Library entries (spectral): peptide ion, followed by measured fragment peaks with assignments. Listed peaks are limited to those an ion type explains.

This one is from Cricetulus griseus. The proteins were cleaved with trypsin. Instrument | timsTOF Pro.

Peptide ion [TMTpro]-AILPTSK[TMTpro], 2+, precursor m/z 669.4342
* 305.216:9 <intact tag>
* 348.257:6 <a1>
* 376.251:30 <b1>
* 451.320:11 <y1>
* 461.338:8 <a2>
* 489.334:40 <b2>
* 538.351:13 <y2>
* 574.424:4 <a3>
* 602.415:53 <b3>
* 639.401:6 <y3>
* 718.436:6 <y4-H2O>
* 736.451:96 <y4>
* 800.517:4 <b5>
* 849.536:22 <y5>
* 962.619:6 <y6>
* 1337.860:100 <prec>
ID confidence: very high, 99%